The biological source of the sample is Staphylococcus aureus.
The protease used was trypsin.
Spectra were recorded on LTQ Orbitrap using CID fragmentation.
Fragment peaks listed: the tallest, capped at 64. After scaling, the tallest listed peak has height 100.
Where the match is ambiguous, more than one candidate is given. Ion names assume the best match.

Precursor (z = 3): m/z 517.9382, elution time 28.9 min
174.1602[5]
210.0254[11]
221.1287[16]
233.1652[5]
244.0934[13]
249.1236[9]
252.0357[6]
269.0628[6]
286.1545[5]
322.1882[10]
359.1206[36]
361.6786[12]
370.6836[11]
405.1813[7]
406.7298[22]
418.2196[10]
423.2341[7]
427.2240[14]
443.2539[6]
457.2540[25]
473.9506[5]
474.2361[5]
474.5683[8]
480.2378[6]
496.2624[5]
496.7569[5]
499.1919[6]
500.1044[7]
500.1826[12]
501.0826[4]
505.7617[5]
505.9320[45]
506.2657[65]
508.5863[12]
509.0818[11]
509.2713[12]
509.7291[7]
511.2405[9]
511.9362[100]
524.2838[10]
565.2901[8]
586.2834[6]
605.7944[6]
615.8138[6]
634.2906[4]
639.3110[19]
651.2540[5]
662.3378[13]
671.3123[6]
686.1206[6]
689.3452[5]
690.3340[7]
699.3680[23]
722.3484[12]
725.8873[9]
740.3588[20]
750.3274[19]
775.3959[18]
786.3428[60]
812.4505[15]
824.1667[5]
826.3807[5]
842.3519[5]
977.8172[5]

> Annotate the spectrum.
p-H2O+++: 511.9362
internal QDD: 359.1206
b8++: 457.2540
b6: 699.3680
b7++: 406.7298
y6: 740.3588
y5: 639.3110
internal TF-CO: 221.1287
b7: 812.4505
y7++: 427.2240
internal QD: 244.0934
y6-H2O++: 361.6786
y6-H2O: 722.3484
y6++: 370.6836
y7-H2O++: 418.2196
y2: 322.1882
y4: 524.2838
internal TF: 249.1236
b10++: 565.2901
y3: 423.2341
b5: 586.2834
internal LLTD: 443.2539
b11++: 615.8138
b9-H2O++: 505.7617
b12++: 689.3452

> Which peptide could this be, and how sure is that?
KQDDVLLTDTTFR - near certain